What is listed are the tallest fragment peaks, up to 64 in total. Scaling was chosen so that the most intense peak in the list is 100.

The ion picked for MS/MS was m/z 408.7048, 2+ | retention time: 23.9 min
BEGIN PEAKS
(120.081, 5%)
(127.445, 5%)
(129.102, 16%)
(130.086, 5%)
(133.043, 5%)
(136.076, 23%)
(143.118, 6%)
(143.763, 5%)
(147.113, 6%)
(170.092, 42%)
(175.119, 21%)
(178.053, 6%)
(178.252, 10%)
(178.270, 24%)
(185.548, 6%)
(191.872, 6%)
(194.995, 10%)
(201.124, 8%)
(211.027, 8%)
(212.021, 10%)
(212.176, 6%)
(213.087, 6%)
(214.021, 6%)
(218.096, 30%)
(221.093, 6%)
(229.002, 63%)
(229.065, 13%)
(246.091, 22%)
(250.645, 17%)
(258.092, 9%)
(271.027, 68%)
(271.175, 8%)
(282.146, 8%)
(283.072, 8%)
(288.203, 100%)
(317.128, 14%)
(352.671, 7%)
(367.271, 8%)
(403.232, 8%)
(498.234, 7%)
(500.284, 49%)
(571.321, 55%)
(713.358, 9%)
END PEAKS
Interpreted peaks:
- 175.119: y1 +R
- 288.203: y2 +L
- 403.232: y3 +D
- 500.284: y4 +P
- 250.645: y4²⁺
- 571.321: y5 +A
- 246.091: b2 +NM
- 317.128: b3 +A
- 271.175: y2-NH3
- 229.065: b2-NH3
- 218.096: a2
- 213.087: internal-PD
Likeliest peptide: NMAPDLR
Confidence: 0.99
Alternatives: none in contention
Modified residues: none | Error: -1.1 ppm | Explained intensity: 45% | Bond coverage: 5 of 6 | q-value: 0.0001 | Organism: Mus musculus | Measured neutral mass: 815.395 Da | Order not shown by the fragments: N1-M2

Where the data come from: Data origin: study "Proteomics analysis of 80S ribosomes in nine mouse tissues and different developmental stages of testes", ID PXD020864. Sample from Mus musculus. Digestion was done with trypsin. Instrument: Orbitrap Fusion Lumos; fragmentation: HCD.